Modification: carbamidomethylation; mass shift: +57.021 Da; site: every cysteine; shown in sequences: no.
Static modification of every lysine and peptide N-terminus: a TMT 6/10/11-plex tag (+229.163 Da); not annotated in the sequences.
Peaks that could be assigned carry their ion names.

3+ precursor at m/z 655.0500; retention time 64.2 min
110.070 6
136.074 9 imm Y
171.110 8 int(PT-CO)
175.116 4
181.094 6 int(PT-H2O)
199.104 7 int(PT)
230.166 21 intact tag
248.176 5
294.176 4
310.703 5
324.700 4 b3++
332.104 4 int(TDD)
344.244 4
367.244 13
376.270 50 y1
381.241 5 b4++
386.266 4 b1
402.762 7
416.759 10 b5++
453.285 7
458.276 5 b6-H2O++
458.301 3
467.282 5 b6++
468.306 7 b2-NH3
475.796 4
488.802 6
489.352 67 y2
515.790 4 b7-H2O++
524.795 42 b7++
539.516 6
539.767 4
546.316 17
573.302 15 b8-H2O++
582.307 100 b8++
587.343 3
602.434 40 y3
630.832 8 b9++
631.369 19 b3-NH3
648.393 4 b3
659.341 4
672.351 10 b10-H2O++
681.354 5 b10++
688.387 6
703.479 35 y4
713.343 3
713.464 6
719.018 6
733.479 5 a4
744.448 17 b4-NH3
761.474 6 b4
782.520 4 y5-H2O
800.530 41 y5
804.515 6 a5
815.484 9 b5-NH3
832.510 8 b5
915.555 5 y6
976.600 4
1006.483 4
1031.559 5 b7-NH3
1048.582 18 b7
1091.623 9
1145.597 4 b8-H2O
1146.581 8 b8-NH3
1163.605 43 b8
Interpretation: RVYLATDDPTLLK (high, 99%)
PTMs: only the fixed ones; Theoretical neutral mass: 1962.1556 Da; Precursor mass error: -13.9 ppm; Intensity explained: 83%; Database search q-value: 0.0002; Species: Mus musculus; Measured neutral mass: 1962.128 Da; Residues whose order the peaks leave open: V2-Y3

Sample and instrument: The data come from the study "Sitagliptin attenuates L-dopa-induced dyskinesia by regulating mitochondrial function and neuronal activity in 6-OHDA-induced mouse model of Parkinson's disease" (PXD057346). Species: Mus musculus. Sample details: run type: fraction series; material: striatum; mixed conditions: vehicle + L-dopa and sitagliptin + L-dopa; fraction: fraction 07. The protease here was trypsin. Instrument: Orbitrap Exploris 240 (fragmentation by HCD).